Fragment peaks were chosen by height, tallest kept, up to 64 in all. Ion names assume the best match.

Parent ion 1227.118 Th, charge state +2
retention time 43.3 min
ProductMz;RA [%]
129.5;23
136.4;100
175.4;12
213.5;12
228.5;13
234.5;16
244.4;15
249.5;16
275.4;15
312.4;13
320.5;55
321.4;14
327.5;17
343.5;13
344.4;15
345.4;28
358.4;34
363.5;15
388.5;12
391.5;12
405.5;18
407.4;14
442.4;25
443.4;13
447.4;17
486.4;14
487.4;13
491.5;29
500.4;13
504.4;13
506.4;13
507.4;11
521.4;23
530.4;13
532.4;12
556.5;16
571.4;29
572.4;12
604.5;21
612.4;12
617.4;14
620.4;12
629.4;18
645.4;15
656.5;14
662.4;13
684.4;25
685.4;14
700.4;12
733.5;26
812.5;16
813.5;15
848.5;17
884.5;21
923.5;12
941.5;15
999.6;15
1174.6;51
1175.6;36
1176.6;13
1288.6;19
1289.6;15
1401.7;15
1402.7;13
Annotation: 363.5 y3 +ESK, 491.5 y4 +K, 604.5 y5 +L, 733.5 y6 +E, 848.5 y7 +D, 1174.6 y10 +PTQ, 1288.6 y11 +N, 1401.7 y12 +L, 320.5 b3 +VGY, 662.4 b6 +IND, 530.4 b5-NH3, 645.4 b6-NH3, 136.4 Y immonium, 1175.6 y10 M+1, 1289.6 y11 M+1, 1402.7 y12 M+1
Peptide candidates: {"VGYINDQYVLNPTQDELKESK": 0.99}
Molecular formula: C108H169N27O38 | Calculated mass: 2452.2122 Da | Explained intensity: 37% | Bonds covered: 10 of 20 | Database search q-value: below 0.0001 | Order not shown by the fragments: V1-Y3, I4-D6, Q7-V9, P12-Q14, E19-K21

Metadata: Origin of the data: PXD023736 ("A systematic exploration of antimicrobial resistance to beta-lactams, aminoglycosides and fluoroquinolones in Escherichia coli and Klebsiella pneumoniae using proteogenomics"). The sample was obtained from Escherichia coli. Recorded for this sample: material: cell pellet; medium: Mueller-Hinton II broth; time: overnight culture. Protease: trypsin. Tandem mass spectra were obtained on Orbitrap Fusion Lumos by means of HCD fragmentation. MS2 resolution: low (0.5 m/z tolerance).